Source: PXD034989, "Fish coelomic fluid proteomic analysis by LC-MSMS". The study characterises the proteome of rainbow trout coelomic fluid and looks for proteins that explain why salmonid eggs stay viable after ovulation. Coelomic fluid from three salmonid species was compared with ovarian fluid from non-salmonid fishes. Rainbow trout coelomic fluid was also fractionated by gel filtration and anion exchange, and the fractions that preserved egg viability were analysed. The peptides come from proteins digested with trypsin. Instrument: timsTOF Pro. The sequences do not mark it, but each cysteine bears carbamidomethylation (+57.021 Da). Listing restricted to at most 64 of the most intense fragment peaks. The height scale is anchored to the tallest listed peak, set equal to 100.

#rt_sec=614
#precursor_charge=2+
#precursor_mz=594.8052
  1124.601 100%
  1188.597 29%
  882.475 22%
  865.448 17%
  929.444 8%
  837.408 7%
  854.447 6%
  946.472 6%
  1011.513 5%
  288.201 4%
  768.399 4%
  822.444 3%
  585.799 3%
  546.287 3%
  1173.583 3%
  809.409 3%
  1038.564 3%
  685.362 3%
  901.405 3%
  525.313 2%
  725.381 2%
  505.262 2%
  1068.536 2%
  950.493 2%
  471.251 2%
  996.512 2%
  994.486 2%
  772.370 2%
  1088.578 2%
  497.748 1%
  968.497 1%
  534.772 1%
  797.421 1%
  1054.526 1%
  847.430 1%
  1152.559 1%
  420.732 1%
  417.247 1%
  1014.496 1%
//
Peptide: IEPM(+15.99)REELR
Assignment confidence: 0.90
Modified residues: oxidation on M4 | Mass error: -0.8 ppm | Explained intensity: 37% | Bonds covered: 5 of 8 | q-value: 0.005
Assignments: 288.201 is y2, 417.247 is y3, 546.287 is y4, 946.472 is y7, 772.370 is b6, 901.405 is b7, 1014.496 is b8, 685.362 is y5-17, 882.475 is y7-64, 929.444 is y7-17, 1011.513 is y8-64, 837.408 is b7-64, 950.493 is b8-64, 585.799 is precursor-18^2, 1188.597 is precursor